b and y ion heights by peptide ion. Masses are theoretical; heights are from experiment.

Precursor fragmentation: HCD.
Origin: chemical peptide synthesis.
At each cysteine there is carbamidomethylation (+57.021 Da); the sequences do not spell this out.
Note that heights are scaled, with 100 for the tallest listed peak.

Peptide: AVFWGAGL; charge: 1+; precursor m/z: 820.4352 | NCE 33
132.102 7 y1
171.113 51 b2
189.123 28 y2
260.160 19 y3
317.182 20 y4
318.181 100 b3
503.261 60 y5
504.261 23 b4
561.282 49 b5
632.319 26 b6
650.330 10 y6
689.341 7 b7

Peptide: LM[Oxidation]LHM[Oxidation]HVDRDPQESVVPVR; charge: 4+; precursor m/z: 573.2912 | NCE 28
175.119 13 y1
186.124 10 y3++
235.658 6 y4++
261.127 14 b2
274.187 3 y2
371.240 100 y3
374.211 3 b3
398.186 10 b6++
427.534 5 b10+++
447.720 3 b7++
470.309 56 y4
502.571 13 b12+++
505.785 8 y9++
544.953 3 y14+++
545.585 24 b13+++
569.377 25 y5
574.596 33 b14+++
593.965 5 y15+++
607.619 3 b15+++
639.651 17 y16+++
640.797 10 b10++
656.409 25 y6
677.346 49 y17+++
698.863 27 y12++
726.358 33 y18+++
748.397 17 y13++
753.353 11 b12++
785.452 14 y7
795.364 3 b6
816.926 10 y14++
817.874 16 b13++
861.390 24 b14++
890.444 6 y15++
910.925 14 b15++
960.459 5 b16++
1010.563 6 y9

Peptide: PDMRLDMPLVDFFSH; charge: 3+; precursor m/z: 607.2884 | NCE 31
156.077 55 y1
213.087 6 b2
243.109 49 y2
250.618 1 b4++
269.126 1 y4++
364.673 75 b6++
376.174 4 y6++
390.177 22 y3
430.194 45 b7++
478.720 95 b8++
481.243 38 y8++
500.229 3 b4
535.262 23 b9++
537.246 31 y4
546.763 2 y9++
584.796 3 b10++
613.313 2 b5
642.310 11 b11++
652.273 72 y5
728.340 45 b6
751.341 68 y6
804.389 6 y13++
859.380 100 b7
861.903 9 y14++
864.425 20 y7
961.478 17 y8
1069.517 27 b9
1092.518 2 y9
1168.585 1 b10
1283.612 2 b11

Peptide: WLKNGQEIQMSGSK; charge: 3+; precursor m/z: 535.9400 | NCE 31
147.113 54 y1
234.145 8 y2
291.166 22 y3
300.171 23 b2
378.198 53 y4
509.239 60 y5
599.330 7 b5
637.297 100 y6
653.825 51 y12++
710.367 53 y13++
727.389 8 b6
750.381 33 y7
856.431 28 b7
879.424 26 y8
1064.504 6 y10
1178.547 17 y11

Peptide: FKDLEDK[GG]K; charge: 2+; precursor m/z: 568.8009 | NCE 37
147.113 9 y1
276.171 20 b2
389.251 77 y2
391.198 20 b3
495.267 26 y7++
504.278 33 y3
633.320 23 y4
746.404 36 y5
748.351 6 b6
861.431 100 y6
989.526 7 y7

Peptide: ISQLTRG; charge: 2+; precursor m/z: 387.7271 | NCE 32
201.123 15 b2
232.140 7 y2
287.669 1 y5++
329.182 3 b3
333.188 30 y3
446.272 55 y4
574.331 59 y5
661.363 100 y6

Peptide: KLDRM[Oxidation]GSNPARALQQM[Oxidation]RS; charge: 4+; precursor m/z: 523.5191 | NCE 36
106.050 3 y1
242.186 1 b2
357.213 1 b3
359.189 1 b6++
391.877 5 y10+++
402.705 2 b7++
409.186 1 y3
459.727 6 b8++
476.258 1 b13+++
503.267 100 y8++
518.944 1 b14+++
537.245 2 y4
538.785 2 y9++
578.954 5 y15+++
587.311 28 y10++
617.297 24 y16+++
644.333 6 y11++
654.991 47 y17+++
665.304 2 y5
716.360 2 y13++
777.912 1 b14++

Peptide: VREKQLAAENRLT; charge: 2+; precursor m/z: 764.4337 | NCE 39
233.150 6 y2
256.177 39 b2
385.219 28 b3
389.251 17 y3
413.251 6 b7++
503.294 83 y4
513.314 33 b4
570.312 17 b10++
632.336 11 y5
641.373 33 b5
648.363 100 b11++
703.373 33 y6
704.905 11 b12++
714.900 11 y12++
754.457 17 b6
774.410 56 y7
825.494 39 b7
887.495 56 y8
896.531 33 b8
1015.553 50 y9
1025.574 67 b9
1139.617 33 b10
1143.648 22 y10
1272.691 39 y11

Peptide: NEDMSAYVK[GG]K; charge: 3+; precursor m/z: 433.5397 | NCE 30
147.113 17 y1
195.129 1 y2++
244.093 37 b2
244.663 5 y3++
326.195 10 y4++
359.120 34 b3
361.713 4 y5++
389.251 100 y2
405.229 7 y6++
470.750 2 y7++
488.319 77 y3
490.160 8 b4
577.192 7 b5
648.229 6 b6
651.382 60 y4
722.420 20 y5
809.452 28 y6
811.293 1 b7
940.492 1 y7